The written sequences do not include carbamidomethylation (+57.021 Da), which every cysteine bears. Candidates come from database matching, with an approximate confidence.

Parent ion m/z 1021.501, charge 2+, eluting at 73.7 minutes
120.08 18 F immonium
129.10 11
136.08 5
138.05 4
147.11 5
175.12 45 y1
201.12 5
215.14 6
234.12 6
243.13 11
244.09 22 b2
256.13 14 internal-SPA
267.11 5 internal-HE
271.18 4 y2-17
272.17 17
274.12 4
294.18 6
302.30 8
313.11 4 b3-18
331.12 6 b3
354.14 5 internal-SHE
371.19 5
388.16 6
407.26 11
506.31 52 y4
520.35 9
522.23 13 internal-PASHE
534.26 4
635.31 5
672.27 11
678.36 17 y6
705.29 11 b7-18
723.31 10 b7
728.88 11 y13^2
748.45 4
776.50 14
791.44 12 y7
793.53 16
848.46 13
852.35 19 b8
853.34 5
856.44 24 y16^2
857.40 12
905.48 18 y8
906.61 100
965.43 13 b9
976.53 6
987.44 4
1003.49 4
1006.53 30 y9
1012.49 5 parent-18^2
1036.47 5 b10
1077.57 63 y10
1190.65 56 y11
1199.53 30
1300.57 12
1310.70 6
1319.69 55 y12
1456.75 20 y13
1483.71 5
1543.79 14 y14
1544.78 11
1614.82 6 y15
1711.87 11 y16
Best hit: DQSPASHEIATNLGDFALR, probability 65%; or DQSPASHEIATNLGDFAIR, probability 30%
I/L variants: identical fragment masses.
Measured neutral mass: 2040.987 Da
Another precursor seems to contribute: LEICNLTPDTLTCDSYK/2 at m/z 1021.97, with y1 147.11, b2 243.13, y5 672.27, y8 987.44, y10 1199.53, y11 1300.57

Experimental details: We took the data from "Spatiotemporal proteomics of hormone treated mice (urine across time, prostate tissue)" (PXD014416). The biological source of the sample is Mus musculus. Conditions of this sample: material: prostate; treatment: untreated; time: 8 weeks. Protein digestion was performed with trypsin. The measurements used Q Exactive as the mass spectrometer and HCD for fragmentation.